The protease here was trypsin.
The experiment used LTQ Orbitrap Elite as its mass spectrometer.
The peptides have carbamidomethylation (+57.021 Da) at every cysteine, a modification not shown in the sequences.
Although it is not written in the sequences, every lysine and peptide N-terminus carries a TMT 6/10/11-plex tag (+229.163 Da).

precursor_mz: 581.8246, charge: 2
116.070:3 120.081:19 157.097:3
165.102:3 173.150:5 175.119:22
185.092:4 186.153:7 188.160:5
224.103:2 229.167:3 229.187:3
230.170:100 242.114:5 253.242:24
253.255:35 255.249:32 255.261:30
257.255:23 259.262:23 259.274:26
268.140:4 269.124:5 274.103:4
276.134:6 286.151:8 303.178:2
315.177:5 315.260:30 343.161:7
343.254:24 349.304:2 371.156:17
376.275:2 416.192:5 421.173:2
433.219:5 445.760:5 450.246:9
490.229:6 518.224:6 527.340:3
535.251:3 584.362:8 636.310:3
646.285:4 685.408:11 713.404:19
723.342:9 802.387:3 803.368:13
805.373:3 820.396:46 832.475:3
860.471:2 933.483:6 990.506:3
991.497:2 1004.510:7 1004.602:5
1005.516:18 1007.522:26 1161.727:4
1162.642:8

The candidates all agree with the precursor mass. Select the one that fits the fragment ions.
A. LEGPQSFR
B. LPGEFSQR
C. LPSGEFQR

Choose C, LPSGEFQR. b and y ion matches: 3 for A, 6 for B and 11 for C.

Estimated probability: 0.99
Fragment ions:
175.119 → y1
303.178 → y2
450.246 → y3
636.310 → y5
723.342 → y6
820.396 → y7
343.254 → b1
527.340 → b3
584.362 → b4
713.404 → b5
860.471 → b6
286.151 → y2-NH3
433.219 → y3-NH3
802.387 → y7-H2O
803.368 → y7-NH3
315.260 → a1
685.408 → a5
832.475 → a6
1162.642 → precursor
224.103 → int PSG-H2O
242.114 → int PSG
274.103 → int SGE
371.156 → int PSGE
421.173 → int SGEF
518.224 → int PSGEF
646.285 → int PSGEFQ
120.081 → immonium F
230.170 → intact tag